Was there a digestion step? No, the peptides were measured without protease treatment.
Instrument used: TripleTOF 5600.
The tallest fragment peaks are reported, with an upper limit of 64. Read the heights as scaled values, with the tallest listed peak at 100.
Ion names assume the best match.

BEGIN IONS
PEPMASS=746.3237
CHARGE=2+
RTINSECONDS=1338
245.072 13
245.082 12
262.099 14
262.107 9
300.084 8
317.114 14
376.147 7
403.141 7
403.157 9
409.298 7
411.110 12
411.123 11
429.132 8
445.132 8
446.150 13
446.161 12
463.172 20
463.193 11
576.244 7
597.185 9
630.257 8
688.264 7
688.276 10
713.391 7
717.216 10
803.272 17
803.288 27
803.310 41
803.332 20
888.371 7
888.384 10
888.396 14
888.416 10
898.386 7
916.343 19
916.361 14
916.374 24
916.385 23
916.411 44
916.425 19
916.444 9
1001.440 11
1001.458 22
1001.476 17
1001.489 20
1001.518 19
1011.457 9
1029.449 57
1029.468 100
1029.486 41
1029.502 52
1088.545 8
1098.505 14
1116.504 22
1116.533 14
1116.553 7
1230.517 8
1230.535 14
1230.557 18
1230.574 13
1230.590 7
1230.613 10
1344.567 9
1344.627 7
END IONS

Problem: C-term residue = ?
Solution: The residue is glutamate (E).

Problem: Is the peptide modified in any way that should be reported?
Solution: Negative.

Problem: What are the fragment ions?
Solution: 463.172 [y3 +WEE] | 576.244 [y4 +L] | 317.114 [b3 +DSN] | 688.264 [b6 +QEN] | 803.288 [b7 +D] | 916.361 [b8 +L] | 1029.449 [b9 +L] | 1344.567 [b11 +WE] | 300.084 [b3-NH3] | 898.386 [b8-H2O] | 1011.457 [b9-H2O] | 888.371 [a8] | 1001.458 [a9]

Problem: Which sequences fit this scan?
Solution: DSNQENDLLWEE, 0.90